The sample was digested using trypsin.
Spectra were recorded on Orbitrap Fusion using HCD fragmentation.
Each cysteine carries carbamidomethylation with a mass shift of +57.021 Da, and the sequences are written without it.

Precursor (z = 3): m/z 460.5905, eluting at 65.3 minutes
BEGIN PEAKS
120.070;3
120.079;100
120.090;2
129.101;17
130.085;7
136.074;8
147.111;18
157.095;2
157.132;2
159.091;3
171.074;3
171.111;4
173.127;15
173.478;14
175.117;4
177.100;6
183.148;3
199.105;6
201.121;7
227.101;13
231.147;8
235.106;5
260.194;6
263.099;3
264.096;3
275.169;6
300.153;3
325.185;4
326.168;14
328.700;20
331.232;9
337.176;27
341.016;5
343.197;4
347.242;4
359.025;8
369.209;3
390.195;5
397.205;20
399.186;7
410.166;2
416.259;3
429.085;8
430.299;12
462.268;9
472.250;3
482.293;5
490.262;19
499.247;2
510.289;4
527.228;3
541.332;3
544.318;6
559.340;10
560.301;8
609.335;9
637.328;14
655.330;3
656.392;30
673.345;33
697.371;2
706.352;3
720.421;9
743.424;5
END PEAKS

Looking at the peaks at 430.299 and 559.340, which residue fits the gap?
The separation is 129.041, consistent with glutamate (E) at residue mass 129.043.

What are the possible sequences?
KVDFFSPEVAIK
How sure: very high

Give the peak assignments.
immonium F at 120.079 | y6 at 656.392 | internal PEVA at 397.205 | y6^2 at 328.700 | b4 at 490.262 | y1 at 147.111 | y1-H2O at 129.101 | b3-NH3 at 326.168 | b5 at 637.328 | internal PE at 227.101 | y4 at 430.299 | y5 at 559.340 | a5 at 609.335 | a4 at 462.268 | y3 at 331.232 | y1-NH3 at 130.085 | internal PE-CO at 199.105 | y2 at 260.194 | internal FS at 235.106 | y7 at 743.424 | b3 at 343.197 | internal PEVAI at 510.289 | internal VA at 171.111 | b3-H2O at 325.185 | internal DF at 263.099 | internal EVA at 300.153 | b6-H2O at 706.352 | b4-H2O at 472.250 | y5-H2O at 541.332 | internal DFF at 410.166

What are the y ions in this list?
y1, y2, y3, y4, y5, y6 and y7.